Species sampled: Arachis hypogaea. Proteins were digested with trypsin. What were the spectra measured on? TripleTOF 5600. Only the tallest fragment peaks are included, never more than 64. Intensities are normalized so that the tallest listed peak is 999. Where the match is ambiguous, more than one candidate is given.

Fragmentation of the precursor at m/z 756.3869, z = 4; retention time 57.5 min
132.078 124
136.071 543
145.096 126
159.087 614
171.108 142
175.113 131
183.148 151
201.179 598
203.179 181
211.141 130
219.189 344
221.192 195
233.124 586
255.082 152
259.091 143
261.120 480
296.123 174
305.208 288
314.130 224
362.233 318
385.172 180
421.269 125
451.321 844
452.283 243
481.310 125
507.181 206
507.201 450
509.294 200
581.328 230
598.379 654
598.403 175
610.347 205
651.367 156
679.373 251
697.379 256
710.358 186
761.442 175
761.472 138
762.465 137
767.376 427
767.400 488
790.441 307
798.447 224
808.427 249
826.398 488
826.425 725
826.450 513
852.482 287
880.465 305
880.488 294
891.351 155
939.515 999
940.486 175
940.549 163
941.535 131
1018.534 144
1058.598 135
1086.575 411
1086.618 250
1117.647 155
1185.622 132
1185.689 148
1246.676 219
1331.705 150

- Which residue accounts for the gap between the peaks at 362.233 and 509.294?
  The residue matching the gap of 147.061 is phenylalanine (F), residue mass 147.068.

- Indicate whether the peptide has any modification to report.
  Yes. What should be reported: an iTRAQ 8-plex tag on the N-terminus and an iTRAQ 8-plex tag on K20.

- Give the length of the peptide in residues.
  20 residues.

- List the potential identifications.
  #1 [iTRAQ8plex]-GFTSELFVPYMDPTDAWYFK[iTRAQ8plex]: 99%

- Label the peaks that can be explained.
  b1+ 362.23, int. PTDA 385.17, y1+ 451.32, a2+ 481.31, b2+ 509.29, y2+ 598.38, b3+ 610.35, b4-H2O+ 679.37, b4+ 697.38, y3+ 761.44, b5-H2O+ 808.43, b5+ 826.43, b6+ 939.52, b7+ 1086.58, b8+ 1185.62, y8+ 1331.71

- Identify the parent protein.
  Amine oxidase (Ahy_A08g040399, A0A445BZ60), residues 357 to 376 (other genes whose proteins hold it: 1).

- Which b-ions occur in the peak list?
  b1, b2, b3, b4, b5, b6, b7 and b8.

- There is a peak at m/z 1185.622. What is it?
  The peak at m/z 1185.622 is assigned to b8+, which represents the first 8 residues (GFTSELFV), charge 1+.